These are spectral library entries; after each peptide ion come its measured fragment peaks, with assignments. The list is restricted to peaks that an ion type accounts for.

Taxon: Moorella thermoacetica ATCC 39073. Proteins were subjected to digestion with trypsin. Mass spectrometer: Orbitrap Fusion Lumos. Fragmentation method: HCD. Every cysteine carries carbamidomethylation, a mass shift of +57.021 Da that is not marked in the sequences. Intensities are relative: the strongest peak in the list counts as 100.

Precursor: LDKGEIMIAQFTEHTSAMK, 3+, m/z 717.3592
110.07;24 (immonium H)
120.08;38 (immonium F)
129.10;100 (y1-H2O)
130.09;38 (y1-NH3)
147.11;52 (y1)
157.13;14 (internal IA-CO)
185.13;18 (internal IA)
199.11;16 (b4-NH3^2+)
200.10;15 (internal AQ)
201.12;29 (a2)
217.14;31 (internal IM-CO)
229.12;20 (b2)
245.13;16 (internal IM)
300.16;35 (internal GEI)
436.23;18 (y4)
526.25;16 (y9^2+)
537.27;30 (y5)
543.28;26 (b5)
581.28;14 (y10-H2O^2+)
581.77;13 (y10-NH3^2+)
656.35;28 (b6)
674.32;60 (y6)
747.87;14 (y13^2+)
748.36;15 (y13^2+ M+1)
787.40;67 (b7)
803.38;27 (y7)
804.39;14 (y14^2+)
900.50;25 (b8)
904.41;56 (y8)
971.52;18 (b9)
1033.48;14 (y9-H2O)
1051.49;63 (y9)
1162.53;22 (y10-NH3)
1179.55;20 (y10)
1180.55;23 (y10 M+1)
1250.59;41 (y11)
1363.65;18 (y12)
Estimated confidence: 99%